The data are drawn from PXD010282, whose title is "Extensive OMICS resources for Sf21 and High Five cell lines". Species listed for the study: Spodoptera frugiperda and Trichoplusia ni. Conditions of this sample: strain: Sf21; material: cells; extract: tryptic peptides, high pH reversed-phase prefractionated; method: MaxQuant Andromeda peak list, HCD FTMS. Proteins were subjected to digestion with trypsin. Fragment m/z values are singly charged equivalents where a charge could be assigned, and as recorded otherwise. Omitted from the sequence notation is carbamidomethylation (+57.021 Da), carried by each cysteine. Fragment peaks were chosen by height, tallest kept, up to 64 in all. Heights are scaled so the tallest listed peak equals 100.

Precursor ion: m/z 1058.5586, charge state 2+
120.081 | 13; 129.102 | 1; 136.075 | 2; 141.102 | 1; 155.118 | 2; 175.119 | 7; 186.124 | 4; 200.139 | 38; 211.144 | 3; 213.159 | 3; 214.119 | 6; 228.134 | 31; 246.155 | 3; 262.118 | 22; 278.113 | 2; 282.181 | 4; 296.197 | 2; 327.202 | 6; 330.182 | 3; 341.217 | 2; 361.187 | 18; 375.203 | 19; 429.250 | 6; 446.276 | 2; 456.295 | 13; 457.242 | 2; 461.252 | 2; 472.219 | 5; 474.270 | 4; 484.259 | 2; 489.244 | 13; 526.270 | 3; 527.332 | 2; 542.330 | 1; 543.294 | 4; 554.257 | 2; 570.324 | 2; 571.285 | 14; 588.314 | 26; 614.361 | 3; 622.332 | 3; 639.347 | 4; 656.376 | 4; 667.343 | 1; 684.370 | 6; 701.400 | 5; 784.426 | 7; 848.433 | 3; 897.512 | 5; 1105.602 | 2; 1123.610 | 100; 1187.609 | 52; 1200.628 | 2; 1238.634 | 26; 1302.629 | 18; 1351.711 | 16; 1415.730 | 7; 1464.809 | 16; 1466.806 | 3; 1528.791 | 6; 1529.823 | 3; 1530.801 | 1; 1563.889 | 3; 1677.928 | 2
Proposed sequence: NIFNVLLDPEISM[Oxidation]SAPIAR (prob. 99%)
Mods: oxidation on M13
Elemental formula: C94H154N24O29S
Precursor mass error: -0.4 ppm
Bond coverage: 13 of 18
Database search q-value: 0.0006
From protein: Nucleolar complex protein 4 homolog (LOC118262295, A0A2H1WWW0)
Position in protein: 140-158
Order taken from the database: N1-I2, P9-I11, S12-M13, P16-I17
Peak labels:
120.081 | 13 imm F; 129.102 | 1 none; 136.075 | 2 none; 141.102 | 1 none; 155.118 | 2 none; 175.119 | 7 y1; 186.124 | 4 internal NV-CO; 200.139 | 38 a2; 211.144 | 3 internal PI; 213.159 | 3 internal VL; 214.119 | 6 internal NV; 228.134 | 31 b2; 246.155 | 3 y2; 262.118 | 22 internal FN; 278.113 | 2 none; 282.181 | 4 internal API; 296.197 | 2 none; 327.202 | 6 internal NVL; 330.182 | 3 none; 341.217 | 2 none; 361.187 | 18 internal FNV; 375.203 | 19 b3; 429.250 | 6 none; 446.276 | 2 none; 456.295 | 13 y4; 457.242 | 2 none; 461.252 | 2 a4; 472.219 | 5 b4-NH3; 474.270 | 4 internal IFNV; 484.259 | 2 none; 489.244 | 13 b4; 526.270 | 3 none; 527.332 | 2 y5; 542.330 | 1 none; 543.294 | 4 none; 554.257 | 2 none; 570.324 | 2 none; 571.285 | 14 b5-NH3; 588.314 | 26 b5; 614.361 | 3 y6; 622.332 | 3 none; 639.347 | 4 none; 656.376 | 4 none; 667.343 | 1 none; 684.370 | 6 b6-NH3; 701.400 | 5 b6; 784.426 | 7 y8-CH4SO; 848.433 | 3 y8; 897.512 | 5 y9-CH4SO; 1105.602 | 2 none; 1123.610 | 100 y11-CH4SO; 1187.609 | 52 y11; 1200.628 | 2 none; 1238.634 | 26 y12-CH4SO; 1302.629 | 18 y12; 1351.711 | 16 y13-CH4SO; 1415.730 | 7 y13; 1464.809 | 16 y14-CH4SO; 1466.806 | 3 none; 1528.791 | 6 y14; 1529.823 | 3 none; 1530.801 | 1 none; 1563.889 | 3 y15-CH4SO; 1677.928 | 2 y16-CH4SO